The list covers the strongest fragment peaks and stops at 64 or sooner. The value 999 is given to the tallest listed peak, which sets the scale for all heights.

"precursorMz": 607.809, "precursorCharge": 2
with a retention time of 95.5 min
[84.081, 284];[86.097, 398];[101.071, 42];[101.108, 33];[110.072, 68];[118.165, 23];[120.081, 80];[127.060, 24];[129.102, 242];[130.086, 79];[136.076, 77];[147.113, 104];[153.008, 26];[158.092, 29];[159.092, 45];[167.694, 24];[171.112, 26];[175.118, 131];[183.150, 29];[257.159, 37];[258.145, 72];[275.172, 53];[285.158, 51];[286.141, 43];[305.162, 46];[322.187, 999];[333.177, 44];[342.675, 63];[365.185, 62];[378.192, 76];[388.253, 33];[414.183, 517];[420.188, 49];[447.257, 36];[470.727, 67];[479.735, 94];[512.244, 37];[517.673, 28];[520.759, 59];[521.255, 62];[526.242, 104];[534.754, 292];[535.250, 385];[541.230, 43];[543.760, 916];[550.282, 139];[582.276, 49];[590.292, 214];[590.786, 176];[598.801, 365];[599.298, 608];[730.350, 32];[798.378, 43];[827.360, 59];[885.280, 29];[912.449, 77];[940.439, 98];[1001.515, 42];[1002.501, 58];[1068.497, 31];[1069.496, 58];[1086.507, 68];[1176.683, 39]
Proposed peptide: NGIYIIDLQK with a calcium ion in place of two protons (+37.947 Da); the site is not settled (prob. 0.60)
Peak identities: {"Imm-K-NH3": 84.081, "Imm-L/I": 86.097, "Imm-Q": 101.071, "Imm-K": 101.108, "y1-H2O+": 129.102, "y1-NH3+": 130.086, "Imm-Y": 136.076, "y1+": 147.113, "a3+": 257.159, "y2-NH3+": 258.145, "y2+": 275.172, "b3+": 285.158, "y3+": 388.253, "GIYI internal": 447.257, "y4+": 541.230, "precursor-H2O++": 598.801, "precursor-NH3++": 599.298, "b7+": 827.360, "y7-H2O+": 912.449, "b8+": 940.439, "b9+": 1068.497}

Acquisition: The analysed material came from Bacillus atrophaeus ATCC 9372. Sample conditions: strain: ATCC 9372; material: spores; extract: SDS-PAGE single band, trypsin digest. Protein digestion was performed with trypsin. Spectrometer: Q Exactive HF.